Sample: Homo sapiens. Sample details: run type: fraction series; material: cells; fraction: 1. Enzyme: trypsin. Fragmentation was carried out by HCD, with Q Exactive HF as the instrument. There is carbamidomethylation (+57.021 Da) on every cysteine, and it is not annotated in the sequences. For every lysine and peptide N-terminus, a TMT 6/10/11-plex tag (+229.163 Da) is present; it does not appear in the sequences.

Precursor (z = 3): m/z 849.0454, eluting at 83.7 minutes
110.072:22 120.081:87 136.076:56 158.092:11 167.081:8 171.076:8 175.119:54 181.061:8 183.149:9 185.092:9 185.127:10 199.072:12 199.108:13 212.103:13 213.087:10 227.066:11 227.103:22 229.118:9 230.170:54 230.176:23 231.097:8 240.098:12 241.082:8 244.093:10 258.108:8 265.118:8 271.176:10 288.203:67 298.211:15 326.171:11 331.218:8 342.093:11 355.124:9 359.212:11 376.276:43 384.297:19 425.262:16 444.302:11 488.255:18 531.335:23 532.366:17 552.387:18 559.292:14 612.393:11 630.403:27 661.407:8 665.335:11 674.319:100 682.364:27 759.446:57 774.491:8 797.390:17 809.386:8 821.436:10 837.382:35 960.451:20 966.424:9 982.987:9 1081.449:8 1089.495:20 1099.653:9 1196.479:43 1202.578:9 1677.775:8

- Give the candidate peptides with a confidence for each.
  EEADYEDDFLEYDQEHIR (confidence 99%)

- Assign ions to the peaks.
  b(4) = 674.319, imm. F = 120.081, y(2) = 288.203, imm. Y = 136.076, cleaved tag = 230.170, y(1) = 175.119, b(8) = 1196.479, b(5) = 837.382, y(5) = 682.364, imm. H = 110.072, y(8) = 1089.495, y(7) = 960.451, b(2) = 488.255, y(6) = 797.390, y(3) = 425.262, b(3) = 559.292, int QE-H2O = 240.098, b(1) = 359.212, y(5)-NH3 = 665.335, y(1)-NH3 = 158.092, int DQ = 244.093, y(2)-NH3 = 271.176, y(9) = 1202.578, b(6) = 966.424, int QE = 258.108, a(5) = 809.386, b(7) = 1081.449, a(1) = 331.218

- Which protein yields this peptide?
  Endoribonuclease Dicer (DICER1, Q9UPY3), residues 1434 to 1451.

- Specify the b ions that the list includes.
  b1, b2, b3, b4, b5, b6, b7 and b8.

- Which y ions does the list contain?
  y1, y2, y3, y5, y6, y7, y8 and y9.

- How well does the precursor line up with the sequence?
  m/z calculated: 849.0450. Resulting error: +0.5 ppm.